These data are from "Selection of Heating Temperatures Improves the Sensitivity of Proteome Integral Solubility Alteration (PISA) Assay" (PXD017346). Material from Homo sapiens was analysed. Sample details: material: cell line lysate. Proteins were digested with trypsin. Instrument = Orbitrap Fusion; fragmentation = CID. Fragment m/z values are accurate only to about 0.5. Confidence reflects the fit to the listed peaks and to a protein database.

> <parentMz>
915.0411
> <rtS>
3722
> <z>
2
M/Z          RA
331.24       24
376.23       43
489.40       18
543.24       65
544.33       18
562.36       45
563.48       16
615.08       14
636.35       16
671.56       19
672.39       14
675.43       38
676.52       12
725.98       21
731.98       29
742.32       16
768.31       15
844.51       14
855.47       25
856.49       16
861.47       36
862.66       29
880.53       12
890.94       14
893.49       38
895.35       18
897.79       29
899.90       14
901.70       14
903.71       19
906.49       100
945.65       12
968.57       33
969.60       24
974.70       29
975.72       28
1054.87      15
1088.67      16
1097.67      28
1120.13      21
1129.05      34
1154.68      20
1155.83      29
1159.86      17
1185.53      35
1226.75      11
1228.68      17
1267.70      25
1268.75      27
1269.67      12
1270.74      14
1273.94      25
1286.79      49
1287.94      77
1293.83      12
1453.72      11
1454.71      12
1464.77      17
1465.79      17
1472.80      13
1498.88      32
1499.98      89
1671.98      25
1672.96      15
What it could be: {"[TMT6plex]-TPDQAILWLWK[TMT6plex]": "99%"}
Mods: a TMT 6/10/11-plex tag on the N-terminus and a TMT 6/10/11-plex tag on K11; Monoisotopic mass: 1828.0653 Da; Share of listed intensity explained: 44%; Backbone bonds with an ion: 8 of 10; Stretches of unproven order: P2-D3, Q4-A5
Assignments:
b1	331.24
y1	376.23
b3	543.24
y2	562.36
y2 iso1	563.48
y3	675.43
y3 iso1	676.52
b5	742.32
y4-NH3	844.51
b6	855.47
b6 iso1	856.49
y4	861.47
p-H2O++	906.49
b7	968.57
b7 iso1	969.60
y5	974.70
b8	1154.68
b9	1267.70
y8-H2O	1268.75
y8-H2O iso1	1269.67
y8	1286.79
b10	1453.72
b10 iso1	1454.71
y10	1498.88